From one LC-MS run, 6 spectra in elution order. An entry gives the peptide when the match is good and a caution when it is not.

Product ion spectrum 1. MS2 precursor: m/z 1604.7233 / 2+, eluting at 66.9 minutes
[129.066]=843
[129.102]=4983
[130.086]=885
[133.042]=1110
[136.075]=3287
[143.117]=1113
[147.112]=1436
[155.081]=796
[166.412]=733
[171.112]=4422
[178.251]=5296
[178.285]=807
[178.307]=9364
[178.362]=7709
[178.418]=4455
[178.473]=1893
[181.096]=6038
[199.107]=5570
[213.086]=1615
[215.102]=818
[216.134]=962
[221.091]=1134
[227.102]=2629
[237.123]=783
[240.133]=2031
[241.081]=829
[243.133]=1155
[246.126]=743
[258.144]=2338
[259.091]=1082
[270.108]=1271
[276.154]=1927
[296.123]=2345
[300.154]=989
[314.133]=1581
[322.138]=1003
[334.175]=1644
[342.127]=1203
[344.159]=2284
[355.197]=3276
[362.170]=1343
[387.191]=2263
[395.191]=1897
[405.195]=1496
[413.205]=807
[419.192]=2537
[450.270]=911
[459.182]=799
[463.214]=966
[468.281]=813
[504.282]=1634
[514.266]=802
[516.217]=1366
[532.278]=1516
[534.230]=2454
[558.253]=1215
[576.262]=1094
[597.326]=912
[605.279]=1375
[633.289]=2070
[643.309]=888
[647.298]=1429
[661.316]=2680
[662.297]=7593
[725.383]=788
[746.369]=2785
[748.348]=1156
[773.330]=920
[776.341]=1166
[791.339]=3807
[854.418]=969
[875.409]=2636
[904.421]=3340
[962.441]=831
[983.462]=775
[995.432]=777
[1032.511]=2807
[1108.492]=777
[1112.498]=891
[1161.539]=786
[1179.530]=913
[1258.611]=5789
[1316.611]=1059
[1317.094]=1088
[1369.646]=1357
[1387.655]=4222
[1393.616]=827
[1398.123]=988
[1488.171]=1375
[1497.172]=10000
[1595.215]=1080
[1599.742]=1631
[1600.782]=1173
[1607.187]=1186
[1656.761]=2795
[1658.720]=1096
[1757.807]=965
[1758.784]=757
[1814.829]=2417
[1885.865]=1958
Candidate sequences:
1. VDPTYGLESSC(+57.02)IAGTGPDEPEKLEGAEEEK with an M+1 precursor (high, 99%)
Cleavages seen: 22 of 29; Precursor neutral mass: 3207.432 Da (M+1 peak)
Peak assignments: {"129.066": "internal AG", "129.102": "y1-H2O", "130.086": "y1-NH3", "133.042": "immonium C(cam)", "136.075": "immonium Y", "143.117": "internal GL-CO", "147.112": "y1", "155.081": "internal GP", "171.112": "internal GL", "181.096": "internal PT-H2O", "199.107": "internal PT", "213.086": "internal DP", "215.102": "b2", "221.091": "internal YG", "227.102": "internal EP", "241.081": "internal EE-H2O", "243.133": "internal LE", "258.144": "y2-H2O", "259.091": "internal EE", "270.108": "internal GPD", "276.154": "y2", "296.123": "internal DPT-H2O", "300.154": "internal GLE", "314.133": "internal DPT", "322.138": "internal TYG", "334.175": "internal YGL", "342.127": "internal PDE", "344.159": "internal PTY-H2O", "355.197": "internal PEK", "362.170": "internal PTY", "387.191": "y3-H2O", "395.191": "b4-H2O", "405.195": "y3", "413.205": "b4", "419.192": "internal PTYG", "463.214": "internal YGLE", "468.281": "internal PEKL", "532.278": "internal PTYGL", "558.253": "b5-H2O", "576.262": "b5", "597.326": "internal PEKLE", "605.279": "y5", "633.289": "b6", "661.316": "internal PTYGLE", "662.297": "y6", "746.369": "b7", "773.330": "y7-H2O", "791.339": "y7", "875.409": "b8", "904.421": "y8", "962.441": "b9", "1032.511": "y9", "1258.611": "y11", "1316.611": "y25++", "1369.646": "y12-H2O", "1387.655": "y12", "1393.616": "b13", "1398.123": "y26++", "1488.171": "y28-H2O++", "1497.172": "y28++", "1595.215": "parent-H2O++", "1599.742": "y14", "1656.761": "y15", "1757.807": "y16", "1814.829": "y17", "1885.865": "y18"}

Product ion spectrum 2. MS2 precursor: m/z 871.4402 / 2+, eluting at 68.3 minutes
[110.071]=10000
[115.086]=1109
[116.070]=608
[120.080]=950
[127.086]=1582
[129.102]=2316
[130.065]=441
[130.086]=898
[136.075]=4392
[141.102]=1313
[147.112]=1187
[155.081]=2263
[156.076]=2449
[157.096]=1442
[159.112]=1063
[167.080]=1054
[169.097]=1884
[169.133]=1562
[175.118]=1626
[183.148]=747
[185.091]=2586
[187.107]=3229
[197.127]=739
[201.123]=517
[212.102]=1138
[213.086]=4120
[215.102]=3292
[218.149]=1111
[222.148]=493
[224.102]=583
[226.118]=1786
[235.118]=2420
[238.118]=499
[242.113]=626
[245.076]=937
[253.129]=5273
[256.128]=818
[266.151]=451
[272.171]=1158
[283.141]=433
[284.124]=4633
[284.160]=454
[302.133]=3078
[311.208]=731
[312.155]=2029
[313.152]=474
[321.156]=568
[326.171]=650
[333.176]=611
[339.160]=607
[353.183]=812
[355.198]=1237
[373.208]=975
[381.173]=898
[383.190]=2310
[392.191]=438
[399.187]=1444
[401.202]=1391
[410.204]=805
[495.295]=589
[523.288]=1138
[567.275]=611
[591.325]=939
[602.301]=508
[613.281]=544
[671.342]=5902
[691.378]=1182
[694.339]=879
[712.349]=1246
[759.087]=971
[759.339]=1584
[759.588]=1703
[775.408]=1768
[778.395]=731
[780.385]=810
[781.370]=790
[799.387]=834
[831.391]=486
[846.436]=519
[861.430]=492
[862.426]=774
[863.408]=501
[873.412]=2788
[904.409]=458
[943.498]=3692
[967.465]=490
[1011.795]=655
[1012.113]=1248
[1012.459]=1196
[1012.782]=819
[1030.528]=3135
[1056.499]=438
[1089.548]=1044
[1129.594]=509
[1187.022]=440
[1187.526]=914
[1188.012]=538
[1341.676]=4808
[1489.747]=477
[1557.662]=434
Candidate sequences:
1. VDSVPDVSPAPSPAGIPH (high, 99%)
Cleavages seen: 11 of 17; Precursor neutral mass: 1740.866 Da; Specificity: one end was not made by the enzyme
Peak assignments: {"110.071": "immonium H", "141.102": "internal PA-CO", "156.076": "y1", "157.096": "internal SP-CO", "167.080": "internal SP-H2O", "169.097": "internal PA", "169.133": "internal VP-CO", "185.091": "internal SP", "187.107": "a2", "197.127": "internal VP", "213.086": "internal PD", "215.102": "b2", "226.118": "internal PAG", "235.118": "y2-H2O", "238.118": "internal SPA-H2O", "253.129": "y2", "256.128": "internal SPA", "266.151": "internal PAP", "284.124": "b3-H2O", "284.160": "internal SVP", "302.133": "b3", "312.155": "internal VPD", "353.183": "internal SPAP", "355.198": "internal VSPA", "373.208": "a4", "383.190": "b4-H2O", "399.187": "internal DSVP", "401.202": "b4", "410.204": "internal PSPAG", "523.288": "internal PSPAGI", "567.275": "internal PDVSPA", "591.325": "y6", "613.281": "b6", "671.342": "y14++", "694.339": "b7-H2O", "712.349": "b7", "775.408": "y8", "781.370": "b8-H2O", "799.387": "b8", "846.436": "y9", "862.426": "parent-H2O++", "943.498": "y10", "967.465": "b10", "1030.528": "y11", "1129.594": "y12", "1341.676": "y14", "1489.747": "b16"}

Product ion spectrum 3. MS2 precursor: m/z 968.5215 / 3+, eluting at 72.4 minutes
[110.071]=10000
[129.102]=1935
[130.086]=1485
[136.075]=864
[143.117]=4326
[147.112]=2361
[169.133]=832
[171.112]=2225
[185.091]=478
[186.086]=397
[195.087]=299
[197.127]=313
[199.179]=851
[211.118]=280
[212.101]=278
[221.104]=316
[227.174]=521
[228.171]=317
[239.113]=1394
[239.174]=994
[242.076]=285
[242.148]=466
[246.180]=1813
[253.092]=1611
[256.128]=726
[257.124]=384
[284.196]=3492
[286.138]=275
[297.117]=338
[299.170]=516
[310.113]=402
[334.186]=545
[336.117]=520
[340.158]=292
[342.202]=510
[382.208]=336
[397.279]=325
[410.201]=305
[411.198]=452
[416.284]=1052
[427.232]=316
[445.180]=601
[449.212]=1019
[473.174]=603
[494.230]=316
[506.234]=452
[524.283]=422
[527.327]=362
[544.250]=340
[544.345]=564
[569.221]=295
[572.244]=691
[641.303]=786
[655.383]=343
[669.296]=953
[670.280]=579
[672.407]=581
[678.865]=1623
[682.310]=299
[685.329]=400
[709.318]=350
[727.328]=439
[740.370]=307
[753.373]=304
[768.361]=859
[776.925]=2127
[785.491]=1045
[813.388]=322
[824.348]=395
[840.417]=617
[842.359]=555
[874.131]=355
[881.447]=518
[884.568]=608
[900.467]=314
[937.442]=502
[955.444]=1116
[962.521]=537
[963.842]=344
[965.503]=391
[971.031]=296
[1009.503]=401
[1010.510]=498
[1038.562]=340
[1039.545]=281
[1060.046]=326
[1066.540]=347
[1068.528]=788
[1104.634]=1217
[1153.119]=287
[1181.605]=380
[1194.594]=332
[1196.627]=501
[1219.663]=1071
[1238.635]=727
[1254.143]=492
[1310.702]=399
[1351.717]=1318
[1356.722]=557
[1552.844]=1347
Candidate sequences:
1. GLILDSGATHTTAIPVHDGYVLQQGIVK (high, 99%)
Cleavages seen: 20 of 27; Precursor neutral mass: 2902.543 Da; Specificity: one end was not made by the enzyme
Peak assignments: {"110.071": "immonium H", "129.102": "y1-H2O", "130.086": "y1-NH3", "136.075": "immonium Y", "143.117": "a2", "147.112": "y1", "169.133": "internal PV-CO", "171.112": "b2", "186.086": "internal QG", "197.127": "internal PV", "199.179": "internal LI-CO", "211.118": "internal TH-CO", "221.104": "internal TH-H2O", "227.174": "internal LI", "228.171": "y2-H2O", "239.113": "internal TH", "242.148": "internal LQ", "246.180": "y2", "253.092": "internal HD", "257.124": "internal QQ", "284.196": "b3", "299.170": "internal QGI", "310.113": "internal HDG", "334.186": "internal PVH", "336.117": "internal DGY", "340.158": "internal THT", "342.202": "internal ILD", "397.279": "b4", "411.198": "internal ATHT", "416.284": "y4", "427.232": "internal LQQG", "449.212": "internal PVHD", "473.174": "internal HDGY", "506.234": "internal PVHDG", "544.345": "y5", "655.383": "y6-NH3", "669.296": "internal PVHDGY", "672.407": "y6", "678.865": "y12++", "776.925": "y14++", "785.491": "y7", "874.131": "y25+++", "900.467": "b18++", "962.521": "parent-H2O+++", "965.503": "b10", "1010.510": "b20++", "1038.562": "y19++", "1060.046": "b21++", "1066.540": "b11", "1104.634": "y10", "1153.119": "y22++", "1196.627": "y23++", "1219.663": "y11", "1238.635": "b13", "1254.143": "y24++", "1351.717": "b14", "1356.722": "y12", "1552.844": "y14"}

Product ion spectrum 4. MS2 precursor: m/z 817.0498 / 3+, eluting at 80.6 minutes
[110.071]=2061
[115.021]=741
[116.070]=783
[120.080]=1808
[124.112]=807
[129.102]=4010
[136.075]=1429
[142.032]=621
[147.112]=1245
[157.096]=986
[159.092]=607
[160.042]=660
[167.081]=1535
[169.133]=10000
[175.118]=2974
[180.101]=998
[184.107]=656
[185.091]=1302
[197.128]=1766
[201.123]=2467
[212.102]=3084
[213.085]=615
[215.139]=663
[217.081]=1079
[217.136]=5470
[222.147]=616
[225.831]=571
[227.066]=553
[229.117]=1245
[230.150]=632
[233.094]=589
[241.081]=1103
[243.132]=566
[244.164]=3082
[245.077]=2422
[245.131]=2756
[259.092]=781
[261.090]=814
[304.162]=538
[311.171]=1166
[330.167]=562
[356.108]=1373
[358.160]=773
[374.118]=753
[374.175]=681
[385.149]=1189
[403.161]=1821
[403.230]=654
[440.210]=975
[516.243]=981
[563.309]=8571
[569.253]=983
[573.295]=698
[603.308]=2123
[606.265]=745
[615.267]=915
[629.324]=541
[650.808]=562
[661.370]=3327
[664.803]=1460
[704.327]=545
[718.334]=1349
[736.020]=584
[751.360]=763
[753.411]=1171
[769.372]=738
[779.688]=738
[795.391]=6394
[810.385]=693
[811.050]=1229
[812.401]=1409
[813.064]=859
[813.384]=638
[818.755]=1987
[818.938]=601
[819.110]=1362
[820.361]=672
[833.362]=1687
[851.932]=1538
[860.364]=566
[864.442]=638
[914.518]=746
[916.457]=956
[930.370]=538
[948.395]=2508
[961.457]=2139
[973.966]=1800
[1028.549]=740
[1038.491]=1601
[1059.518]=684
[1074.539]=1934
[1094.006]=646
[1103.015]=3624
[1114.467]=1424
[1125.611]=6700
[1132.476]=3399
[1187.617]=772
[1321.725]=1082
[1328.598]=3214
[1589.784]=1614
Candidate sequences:
1. LMEEDELPSW(+31.99)IIKDDAEVER (fairly high, 85%)
2. something else (very low, 15%)
Cleavages seen: 15 of 19; Precursor neutral mass: 2448.128 Da
Peak assignments: {"159.092": "immonium W", "175.118": "y1", "217.136": "a2", "245.131": "b2", "304.162": "y2", "356.108": "internal EED-H2O", "358.160": "internal DEL", "374.118": "internal EED", "374.175": "b3", "385.149": "internal PSW(+31.99)-H2O", "403.161": "internal PSW(+31.99)", "403.230": "y3", "516.243": "internal LPSW(+31.99)", "603.308": "y5", "629.324": "internal PSW(+31.99)II", "718.334": "y6", "795.391": "y13++", "811.050": "parent-H2O+++", "833.362": "y7", "851.932": "y14++", "860.364": "b7", "916.457": "y15++", "961.457": "y8", "973.966": "y16++", "1038.491": "y17++", "1074.539": "y9", "1094.006": "y18-H2O++", "1103.015": "y18++", "1187.617": "y10", "1589.784": "y13"}

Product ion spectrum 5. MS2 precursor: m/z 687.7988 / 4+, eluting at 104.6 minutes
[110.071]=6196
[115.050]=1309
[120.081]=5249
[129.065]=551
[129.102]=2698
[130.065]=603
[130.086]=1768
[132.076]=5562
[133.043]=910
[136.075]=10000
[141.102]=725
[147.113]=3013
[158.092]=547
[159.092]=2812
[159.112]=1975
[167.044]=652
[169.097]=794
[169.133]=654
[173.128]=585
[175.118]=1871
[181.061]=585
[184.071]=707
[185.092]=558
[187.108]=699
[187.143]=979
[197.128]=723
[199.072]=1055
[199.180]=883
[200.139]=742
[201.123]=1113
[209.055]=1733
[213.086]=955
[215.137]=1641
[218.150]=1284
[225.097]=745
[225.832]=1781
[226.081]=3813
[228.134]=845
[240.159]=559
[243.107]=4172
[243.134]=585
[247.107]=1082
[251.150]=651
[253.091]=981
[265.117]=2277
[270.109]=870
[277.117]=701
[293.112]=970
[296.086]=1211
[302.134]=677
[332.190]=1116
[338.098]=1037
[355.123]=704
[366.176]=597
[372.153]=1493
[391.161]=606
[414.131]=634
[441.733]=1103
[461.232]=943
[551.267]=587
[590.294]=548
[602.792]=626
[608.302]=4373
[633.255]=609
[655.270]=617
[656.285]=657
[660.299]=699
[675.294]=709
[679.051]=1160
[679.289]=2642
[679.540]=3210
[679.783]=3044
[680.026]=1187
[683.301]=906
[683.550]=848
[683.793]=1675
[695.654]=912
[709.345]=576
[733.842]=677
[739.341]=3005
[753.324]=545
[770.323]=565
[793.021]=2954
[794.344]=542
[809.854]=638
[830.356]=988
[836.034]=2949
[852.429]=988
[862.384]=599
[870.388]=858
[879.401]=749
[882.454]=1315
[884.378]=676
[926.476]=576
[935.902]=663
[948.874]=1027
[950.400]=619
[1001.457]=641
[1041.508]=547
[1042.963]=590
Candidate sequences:
1. NQEYETLDHLEC(+57.02)DLNLMFENAK, carrying a sodium ion in place of a proton (+21.982 Da) at an undetermined site (fairly high, 90%)
Precursor neutral mass: 2747.166 Da
Peak assignments: {"110.071": "immonium H", "120.081": "immonium F", "129.102": "y1-H2O", "130.086": "y1-NH3", "133.043": "immonium C(cam)", "136.075": "immonium Y", "147.113": "y1", "187.143": "internal TL-CO", "197.128": "internal TL-H2O", "200.139": "y2-H2O", "201.123": "y2-NH3", "215.137": "internal TL", "218.150": "y2", "225.097": "b2-H2O", "226.081": "b2-NH3", "228.134": "internal LN", "243.107": "b2", "251.150": "internal HL", "253.091": "internal DH", "265.117": "internal LE(+21.98)", "277.117": "internal FE", "293.112": "internal EY", "332.190": "y3", "355.123": "b3-NH3", "366.176": "internal LDH", "372.153": "b3", "391.161": "internal FEN", "461.232": "y4", "590.294": "y5-H2O", "608.302": "y5", "683.301": "parent-H2O++++", "683.550": "parent-NH3++++", "695.654": "y17+++", "739.341": "y6", "753.324": "y12++", "793.021": "y19+++", "809.854": "y13++", "836.034": "y20+++", "852.429": "y7", "935.902": "y15++", "948.874": "b15++", "1042.963": "y17++"}

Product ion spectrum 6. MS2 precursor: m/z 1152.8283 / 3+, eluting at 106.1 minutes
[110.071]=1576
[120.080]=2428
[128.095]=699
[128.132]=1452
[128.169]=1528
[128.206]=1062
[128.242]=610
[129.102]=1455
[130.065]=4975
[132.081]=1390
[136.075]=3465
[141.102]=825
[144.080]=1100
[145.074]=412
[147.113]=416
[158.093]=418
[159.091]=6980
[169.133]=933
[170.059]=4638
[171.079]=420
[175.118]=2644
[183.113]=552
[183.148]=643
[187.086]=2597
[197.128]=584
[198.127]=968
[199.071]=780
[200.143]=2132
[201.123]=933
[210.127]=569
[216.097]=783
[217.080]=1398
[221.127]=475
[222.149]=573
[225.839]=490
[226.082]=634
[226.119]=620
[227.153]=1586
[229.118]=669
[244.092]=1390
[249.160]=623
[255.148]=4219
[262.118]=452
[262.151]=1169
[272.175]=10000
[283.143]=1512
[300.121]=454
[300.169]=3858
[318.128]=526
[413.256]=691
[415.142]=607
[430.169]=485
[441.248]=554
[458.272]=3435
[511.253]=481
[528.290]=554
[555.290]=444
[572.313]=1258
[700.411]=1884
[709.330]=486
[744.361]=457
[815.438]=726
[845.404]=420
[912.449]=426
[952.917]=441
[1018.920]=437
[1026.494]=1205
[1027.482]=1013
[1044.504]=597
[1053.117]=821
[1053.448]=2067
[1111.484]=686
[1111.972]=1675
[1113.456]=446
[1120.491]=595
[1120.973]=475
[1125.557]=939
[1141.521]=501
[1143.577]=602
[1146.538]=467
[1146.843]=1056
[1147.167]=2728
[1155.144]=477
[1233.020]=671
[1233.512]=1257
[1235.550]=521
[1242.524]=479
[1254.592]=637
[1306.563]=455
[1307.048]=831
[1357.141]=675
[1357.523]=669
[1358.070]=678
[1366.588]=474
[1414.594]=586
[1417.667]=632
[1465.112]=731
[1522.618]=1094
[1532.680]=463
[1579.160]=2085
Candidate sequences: unassigned
Precursor neutral mass: 3455.463 Da

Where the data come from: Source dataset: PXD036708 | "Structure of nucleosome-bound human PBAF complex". The sample is from Homo sapiens. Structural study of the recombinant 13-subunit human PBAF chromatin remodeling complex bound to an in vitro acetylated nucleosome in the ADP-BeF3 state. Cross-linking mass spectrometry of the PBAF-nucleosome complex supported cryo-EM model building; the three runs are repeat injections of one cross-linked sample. Sample conditions: strain: Expi293F; material: purified recombinant PBAF complex bound to acetylated nucleosome; treatment: DSS cross-linking with ADP-BeF3. Proteins were subjected to digestion with trypsin. Precursors were fragmented using HCD; instrument: Q Exactive.